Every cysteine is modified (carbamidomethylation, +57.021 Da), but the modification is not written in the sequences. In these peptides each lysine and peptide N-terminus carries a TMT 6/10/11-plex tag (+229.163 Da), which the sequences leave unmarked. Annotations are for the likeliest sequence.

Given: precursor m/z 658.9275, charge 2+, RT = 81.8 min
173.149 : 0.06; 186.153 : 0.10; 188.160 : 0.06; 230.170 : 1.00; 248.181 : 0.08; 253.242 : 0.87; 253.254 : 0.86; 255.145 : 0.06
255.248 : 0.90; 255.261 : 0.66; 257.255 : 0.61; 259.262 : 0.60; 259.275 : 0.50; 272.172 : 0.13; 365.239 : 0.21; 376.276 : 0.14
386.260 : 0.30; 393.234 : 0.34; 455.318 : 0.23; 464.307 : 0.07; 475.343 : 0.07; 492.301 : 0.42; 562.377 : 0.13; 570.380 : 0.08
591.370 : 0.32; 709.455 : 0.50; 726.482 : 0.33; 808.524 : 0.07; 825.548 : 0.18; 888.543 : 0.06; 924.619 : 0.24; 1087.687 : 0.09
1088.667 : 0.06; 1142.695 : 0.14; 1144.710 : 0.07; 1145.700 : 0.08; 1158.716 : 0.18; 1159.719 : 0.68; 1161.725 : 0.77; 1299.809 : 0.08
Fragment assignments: 272.172 = y2 | 726.482 = y4 | 825.548 = y5 | 924.619 = y6 | 393.234 = b1 | 492.301 = b2 | 591.370 = b3 | 255.145 = y2-NH3 | 709.455 = y4-NH3 | 808.524 = y5-NH3 | 365.239 = a1 | 464.307 = a2 | 230.170 = tag ion
Match: YVVPKPR (prob. 0.95)
Mods: only the fixed ones | Bond coverage: 4 of 6 | Organism: Mytilus galloprovincialis | Neutral mass: 1315.840 Da

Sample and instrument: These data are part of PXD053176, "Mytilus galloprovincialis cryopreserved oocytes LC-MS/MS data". The biological source of the sample is Mytilus galloprovincialis. Sample conditions: material: oocytes; multiplexed conditions: seawater control, DMSO 1.5 M, ethylene glycol 1.5 M, each cryoprotectant with flash freezing or monitored slow freezing; fraction: 8. The digestion used trypsin. MS/MS acquired on LTQ Orbitrap Elite.